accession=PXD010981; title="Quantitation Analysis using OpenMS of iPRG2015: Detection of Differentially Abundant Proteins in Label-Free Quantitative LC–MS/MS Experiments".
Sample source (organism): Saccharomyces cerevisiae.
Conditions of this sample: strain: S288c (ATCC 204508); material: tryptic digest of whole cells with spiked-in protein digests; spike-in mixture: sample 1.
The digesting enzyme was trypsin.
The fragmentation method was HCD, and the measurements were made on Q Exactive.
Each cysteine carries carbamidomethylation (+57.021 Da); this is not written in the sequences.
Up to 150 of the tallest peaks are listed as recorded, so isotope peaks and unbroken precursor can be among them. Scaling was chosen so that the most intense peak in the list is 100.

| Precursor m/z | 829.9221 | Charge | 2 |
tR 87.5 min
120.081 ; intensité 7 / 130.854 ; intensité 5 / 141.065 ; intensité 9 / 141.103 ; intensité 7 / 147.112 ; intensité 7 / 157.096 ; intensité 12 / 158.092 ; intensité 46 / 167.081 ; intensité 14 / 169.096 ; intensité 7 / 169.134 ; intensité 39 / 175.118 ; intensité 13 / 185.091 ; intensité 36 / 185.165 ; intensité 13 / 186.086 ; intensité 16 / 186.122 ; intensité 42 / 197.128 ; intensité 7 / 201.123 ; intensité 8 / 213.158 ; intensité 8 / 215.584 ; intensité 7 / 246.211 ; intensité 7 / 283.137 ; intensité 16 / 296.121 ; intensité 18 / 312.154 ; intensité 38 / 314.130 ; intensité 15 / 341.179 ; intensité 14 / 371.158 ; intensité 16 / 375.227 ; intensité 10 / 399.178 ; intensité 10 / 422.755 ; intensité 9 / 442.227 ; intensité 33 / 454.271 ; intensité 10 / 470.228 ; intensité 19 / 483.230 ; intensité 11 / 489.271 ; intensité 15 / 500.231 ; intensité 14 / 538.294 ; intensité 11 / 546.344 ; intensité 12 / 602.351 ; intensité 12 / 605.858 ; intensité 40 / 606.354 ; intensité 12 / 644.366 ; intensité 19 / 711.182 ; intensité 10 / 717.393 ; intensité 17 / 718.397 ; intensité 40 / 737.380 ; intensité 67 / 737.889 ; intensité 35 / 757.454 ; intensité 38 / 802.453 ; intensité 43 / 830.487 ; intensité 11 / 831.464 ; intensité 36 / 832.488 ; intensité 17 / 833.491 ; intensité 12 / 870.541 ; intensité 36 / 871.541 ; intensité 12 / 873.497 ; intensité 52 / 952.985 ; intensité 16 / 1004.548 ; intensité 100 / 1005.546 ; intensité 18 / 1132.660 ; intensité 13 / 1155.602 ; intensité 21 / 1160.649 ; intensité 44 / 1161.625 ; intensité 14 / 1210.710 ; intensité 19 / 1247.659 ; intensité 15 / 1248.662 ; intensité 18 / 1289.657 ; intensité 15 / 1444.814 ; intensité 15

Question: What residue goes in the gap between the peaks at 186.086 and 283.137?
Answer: Observed 97.051, residue mass 97.053, matched to proline (P).

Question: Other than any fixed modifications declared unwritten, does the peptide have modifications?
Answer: No reportable modification.

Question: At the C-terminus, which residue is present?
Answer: Lysine [K].

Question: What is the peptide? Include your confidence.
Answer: NAPSEGVMASLLNVEK
Estimated confidence: 99%
Alternative assignments: none in contention

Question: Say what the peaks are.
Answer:
147.112,y1
158.092,a2
186.086,b2
283.137,b3
371.158,internal PSEG
375.227,y3
489.271,y4
602.351,y5
737.380,y14^2
802.453,y7
873.497,y8
1004.548,y9
1005.546,y9 isotope
1160.649,y11
1289.657,y12